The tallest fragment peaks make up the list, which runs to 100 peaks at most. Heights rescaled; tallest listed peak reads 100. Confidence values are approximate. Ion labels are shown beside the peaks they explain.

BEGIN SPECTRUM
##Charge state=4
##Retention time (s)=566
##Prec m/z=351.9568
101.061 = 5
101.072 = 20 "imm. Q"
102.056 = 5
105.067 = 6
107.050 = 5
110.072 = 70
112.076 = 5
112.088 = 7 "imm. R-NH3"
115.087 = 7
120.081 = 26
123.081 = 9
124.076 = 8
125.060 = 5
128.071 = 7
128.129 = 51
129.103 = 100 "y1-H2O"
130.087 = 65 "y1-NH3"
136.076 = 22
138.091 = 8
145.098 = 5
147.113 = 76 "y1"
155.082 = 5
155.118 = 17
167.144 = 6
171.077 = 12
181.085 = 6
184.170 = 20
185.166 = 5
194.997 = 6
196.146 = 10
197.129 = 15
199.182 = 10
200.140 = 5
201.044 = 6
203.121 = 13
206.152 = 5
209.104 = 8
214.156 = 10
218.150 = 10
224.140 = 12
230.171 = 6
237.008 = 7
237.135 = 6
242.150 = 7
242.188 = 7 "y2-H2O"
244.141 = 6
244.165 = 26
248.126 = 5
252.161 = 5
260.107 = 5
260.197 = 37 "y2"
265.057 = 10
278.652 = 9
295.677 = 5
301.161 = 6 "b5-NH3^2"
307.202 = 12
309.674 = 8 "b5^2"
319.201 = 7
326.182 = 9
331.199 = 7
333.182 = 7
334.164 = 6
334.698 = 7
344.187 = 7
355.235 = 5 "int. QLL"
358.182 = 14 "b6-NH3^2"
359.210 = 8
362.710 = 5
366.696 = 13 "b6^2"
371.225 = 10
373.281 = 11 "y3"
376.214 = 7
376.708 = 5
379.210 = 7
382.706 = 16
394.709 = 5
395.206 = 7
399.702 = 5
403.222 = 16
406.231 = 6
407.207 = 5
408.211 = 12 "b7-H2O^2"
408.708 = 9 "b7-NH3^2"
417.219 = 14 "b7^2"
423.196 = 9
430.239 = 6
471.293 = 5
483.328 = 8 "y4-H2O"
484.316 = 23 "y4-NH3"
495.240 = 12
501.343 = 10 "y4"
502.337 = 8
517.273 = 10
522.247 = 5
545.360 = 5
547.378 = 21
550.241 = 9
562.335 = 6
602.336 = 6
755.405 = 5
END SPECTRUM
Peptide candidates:
* KM(ox)RVSNTAQLLK: near certain
Calculated mass: 1403.7919 Da; Precursor mass error: +4.4 ppm; Share of listed intensity explained: 36%; Bonds covered: 7 of 11; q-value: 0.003; From protein: Transcriptional regulator, LuxR family (NITMOv2_4457, A0A0K2GIR6); Organism: Nitrospira moscoviensis; Observed mass: 1403.798 Da; Residues the ladder does not order: K1-S5

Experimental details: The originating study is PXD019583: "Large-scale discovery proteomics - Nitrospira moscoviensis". The sample is from Nitrospira moscoviensis. Sample details: strain: M-1; genome: NZ_CP011801.1; material: cells; medium: NOB mineral salts medium with nitrite; setting: membrane bioreactor, steady state; extract: membrane protein fraction (DDM solubilised). Enzyme: trypsin. Instrument for these spectra: Q Exactive.